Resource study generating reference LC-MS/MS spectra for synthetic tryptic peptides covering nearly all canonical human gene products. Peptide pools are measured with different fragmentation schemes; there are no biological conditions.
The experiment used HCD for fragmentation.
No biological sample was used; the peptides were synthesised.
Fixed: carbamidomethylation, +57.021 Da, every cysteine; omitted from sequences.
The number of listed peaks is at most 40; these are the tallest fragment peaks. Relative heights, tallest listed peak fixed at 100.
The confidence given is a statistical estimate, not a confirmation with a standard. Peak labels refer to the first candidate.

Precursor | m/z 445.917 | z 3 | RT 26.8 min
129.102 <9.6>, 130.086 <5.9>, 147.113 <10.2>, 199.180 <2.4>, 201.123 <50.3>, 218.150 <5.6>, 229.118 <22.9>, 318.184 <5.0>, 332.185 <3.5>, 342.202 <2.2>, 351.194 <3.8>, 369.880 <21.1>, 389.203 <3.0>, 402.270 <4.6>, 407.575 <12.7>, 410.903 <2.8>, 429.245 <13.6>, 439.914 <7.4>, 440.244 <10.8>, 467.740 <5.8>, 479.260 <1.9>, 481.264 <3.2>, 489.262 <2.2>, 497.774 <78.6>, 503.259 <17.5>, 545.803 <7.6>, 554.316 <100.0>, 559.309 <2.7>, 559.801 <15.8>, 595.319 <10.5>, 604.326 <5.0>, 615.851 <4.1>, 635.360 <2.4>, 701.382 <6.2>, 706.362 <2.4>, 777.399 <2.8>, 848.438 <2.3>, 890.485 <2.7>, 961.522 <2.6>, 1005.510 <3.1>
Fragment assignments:
147.113 y1
218.150 y2
402.270 y4
604.326 y6
701.382 y7
351.194 y7(2+)
429.245 y8(2+)
497.774 y9(2+)
332.185 y9(3+)
554.316 y10(2+)
369.880 y10(3+)
407.575 y11(3+)
229.118 b2
342.202 b3
479.260 b4
635.360 b5
318.184 b5(2+)
467.740 b8(2+)
1005.510 b9
503.259 b9(2+)
559.801 b10(2+)
595.319 b11(2+)
129.102 y1-H2O
130.086 y1-NH3
489.262 y9-NH3(2+)
545.803 y10-NH3(2+)
201.123 a2
439.914 prec-H2O(3+)
440.244 prec-NH3(3+)
Likeliest peptide: DLLHRPSDALAK (prob. 99%)
PTMs: none | Elemental formula: C58H98N18O18 | Theoretical neutral mass: 1334.7306 Da | Cleavages seen: 10 of 11